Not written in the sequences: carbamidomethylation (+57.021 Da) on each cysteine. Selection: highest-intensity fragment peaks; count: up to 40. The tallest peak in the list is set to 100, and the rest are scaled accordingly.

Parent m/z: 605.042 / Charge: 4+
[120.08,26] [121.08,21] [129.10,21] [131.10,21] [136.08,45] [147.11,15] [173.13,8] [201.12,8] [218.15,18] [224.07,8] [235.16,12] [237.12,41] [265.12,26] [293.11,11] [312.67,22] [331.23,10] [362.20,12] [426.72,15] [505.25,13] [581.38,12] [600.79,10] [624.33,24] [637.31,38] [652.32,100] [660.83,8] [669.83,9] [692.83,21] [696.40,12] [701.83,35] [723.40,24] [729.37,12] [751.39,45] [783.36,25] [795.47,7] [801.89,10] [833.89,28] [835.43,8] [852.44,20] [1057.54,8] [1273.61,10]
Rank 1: SRGFGFVTYESEDM(+15.99)VDHLLAK (99%)
Formula: C107H161N27O35S | Monoisotopic mass: 2416.1369 Da | Bonds covered: 13 of 20 | Order not fixed by the main ion series: S1-G5, S11-E12, D13-M14, H17-L18
Ion assignments: 120.08 is imm F, 129.10 is y1-18, 136.08 is imm Y, 147.11 is y1, 201.12 is y2-17, 218.15 is y2, 237.12 is int(TY-28), 265.12 is int(TY), 293.11 is int(YE), 331.23 is y3, 426.72 is b8^2, 505.25 is b5, 581.38 is y5, 600.79 is p-17^4, 624.33 is a6, 637.31 is y11^2, 652.32 is b6, 669.83 is y12-64^2, 692.83 is y12-18^2, 696.40 is y6, 701.83 is y12^2, 723.40 is a7, 751.39 is b7, 783.36 is y13^2, 795.47 is y7, 801.89 is y14-64^2, 833.89 is y14^2, 852.44 is b8, 1057.54 is y9, 1273.61 is y11

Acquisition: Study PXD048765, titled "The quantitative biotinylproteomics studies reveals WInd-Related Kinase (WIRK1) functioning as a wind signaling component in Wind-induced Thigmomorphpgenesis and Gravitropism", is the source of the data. The sample comes from Arabidopsis thaliana. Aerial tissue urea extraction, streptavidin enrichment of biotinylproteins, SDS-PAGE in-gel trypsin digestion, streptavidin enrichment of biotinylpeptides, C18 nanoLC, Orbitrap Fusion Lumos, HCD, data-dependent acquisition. Sample conditions: material: aerial parts; treatment: wind 4 m/s for 5 min; genotype: MKK2-TurboID transgenic. The instrument was Orbitrap Fusion Lumos.